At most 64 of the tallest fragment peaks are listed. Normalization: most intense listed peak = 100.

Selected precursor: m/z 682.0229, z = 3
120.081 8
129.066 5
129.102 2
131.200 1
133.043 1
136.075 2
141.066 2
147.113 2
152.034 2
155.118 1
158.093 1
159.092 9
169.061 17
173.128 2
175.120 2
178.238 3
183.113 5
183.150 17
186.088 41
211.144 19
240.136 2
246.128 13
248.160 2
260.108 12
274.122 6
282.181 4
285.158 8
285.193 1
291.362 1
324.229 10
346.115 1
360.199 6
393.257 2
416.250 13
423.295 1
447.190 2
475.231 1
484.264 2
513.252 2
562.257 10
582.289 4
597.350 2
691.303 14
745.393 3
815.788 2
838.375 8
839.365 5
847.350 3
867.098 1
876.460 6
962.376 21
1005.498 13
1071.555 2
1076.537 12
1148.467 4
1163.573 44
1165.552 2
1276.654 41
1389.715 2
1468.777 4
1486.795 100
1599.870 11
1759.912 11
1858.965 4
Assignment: GQVC[Carbamidomethyl]LPIISAENW[Dioxidation]KPATK (90%)
Modified residues: carbamidomethylation on C4 and dioxidation on W13; Calculated monoisotopic mass: 2043.0459 Da; Error: +0.5 ppm; Share of listed intensity explained: 76%; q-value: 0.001; Protein: Ubiquitin-conjugating enzyme E2-18 kDa (LOC118274732, A0A2H1V4K3); Residues: 83-100
Interpreted peaks: 147.113 is y1, 248.160 is y2, 416.250 is y4, 876.460 is y7, 1005.498 is y8, 1076.537 is y9, 1163.573 is y10, 582.289 is y10^2+, 1276.654 is y11, 1486.795 is y13, 1599.870 is y14, 1759.912 is y15, 1858.965 is y16, 186.088 is b2, 285.158 is b3, 129.102 is y1-18, 745.393 is y6-17, 1468.777 is y13-18, 169.061 is b2-17, 158.093 is a2, 183.150 is internal LP-28, 211.144 is internal LP, 246.128 is internal C[Carbamidomethyl]L-28, 260.108 is internal VC[Carbamidomethyl], 274.122 is internal C[Carbamidomethyl]L, 324.229 is internal LPI, 133.043 is immonium C(cam), 159.092 is immonium W

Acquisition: Species in the dataset: Spodoptera frugiperda and Trichoplusia ni. Sample conditions: strain: High Five; material: cells; extract: tryptic peptides, high pH reversed-phase prefractionated; method: MaxQuant Andromeda peak list, HCD FTMS. The protease used was trypsin. Fragments with a clear isotope pattern were recalculated as singly charged ions.